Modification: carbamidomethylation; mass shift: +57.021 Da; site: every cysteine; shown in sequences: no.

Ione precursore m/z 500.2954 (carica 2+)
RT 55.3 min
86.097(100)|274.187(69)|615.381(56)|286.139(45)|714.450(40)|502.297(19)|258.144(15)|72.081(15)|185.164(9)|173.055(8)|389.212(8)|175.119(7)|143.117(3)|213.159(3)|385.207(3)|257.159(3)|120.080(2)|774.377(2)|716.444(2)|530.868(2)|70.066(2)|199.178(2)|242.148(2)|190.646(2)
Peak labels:
- y1, 175.119
- y2, 274.187
- y3, 389.212
- y4, 502.297
- y5, 615.381
- y6, 714.450
- b2, 173.055
- b3, 286.139
- b4, 385.207
- y2-17, 257.159
- a3, 258.144
- int LV-28, 185.164
- int LV, 213.159
- immonium V, 72.081
- immonium L/I, 86.097
Best hit: DGLVLLDVR [firm]
PTMs: none | Explained intensity: 95% | Organism: Amycolatopsis mediterranei | Measured neutral mass: 998.576 Da

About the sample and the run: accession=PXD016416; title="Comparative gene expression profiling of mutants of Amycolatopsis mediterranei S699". This sample is of Amycolatopsis mediterranei S699 origin. Sample conditions: material: cells. The proteins were cleaved with trypsin. What were the spectra measured on? Q Exactive.